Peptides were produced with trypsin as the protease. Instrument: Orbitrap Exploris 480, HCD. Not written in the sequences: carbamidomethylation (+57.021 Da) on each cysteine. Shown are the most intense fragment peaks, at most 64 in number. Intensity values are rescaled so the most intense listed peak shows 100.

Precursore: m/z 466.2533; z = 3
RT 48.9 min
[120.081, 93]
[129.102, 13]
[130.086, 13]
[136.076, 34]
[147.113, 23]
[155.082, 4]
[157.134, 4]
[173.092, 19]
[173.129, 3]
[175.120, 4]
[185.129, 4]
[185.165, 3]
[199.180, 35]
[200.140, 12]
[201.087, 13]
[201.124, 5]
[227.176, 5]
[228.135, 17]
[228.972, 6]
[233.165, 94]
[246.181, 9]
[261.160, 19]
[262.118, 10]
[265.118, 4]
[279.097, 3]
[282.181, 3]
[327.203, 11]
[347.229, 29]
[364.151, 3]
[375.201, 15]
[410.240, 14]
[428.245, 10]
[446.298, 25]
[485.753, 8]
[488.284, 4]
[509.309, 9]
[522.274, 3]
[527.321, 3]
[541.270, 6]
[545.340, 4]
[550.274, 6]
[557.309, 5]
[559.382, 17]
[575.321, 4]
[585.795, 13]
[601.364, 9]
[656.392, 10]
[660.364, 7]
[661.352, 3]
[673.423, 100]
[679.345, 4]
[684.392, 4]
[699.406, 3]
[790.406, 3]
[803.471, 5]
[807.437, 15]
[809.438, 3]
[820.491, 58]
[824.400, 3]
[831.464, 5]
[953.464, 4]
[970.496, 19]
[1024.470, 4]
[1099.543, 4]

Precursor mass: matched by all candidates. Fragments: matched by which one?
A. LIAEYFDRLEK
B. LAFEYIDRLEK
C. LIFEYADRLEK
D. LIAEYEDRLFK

A. The number of matched b and y ions is 10 for A, 4 for B, 5 for C and 8 for D.

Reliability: secure
Labelled peaks:
147.11: y1+
545.34: y4+
660.36: y5+
807.44: y6+
970.50: y7+
485.75: y7++
1099.54: y8+
550.27: y8++
585.80: y9++
227.18: b2+
129.10: y1-H2O+
130.09: y1-NH3+
790.41: y6-NH3+
953.46: y7-NH3+
541.27: y8-H2O++
199.18: a2+
364.15: internal AEY
120.08: F immonium
136.08: Y immonium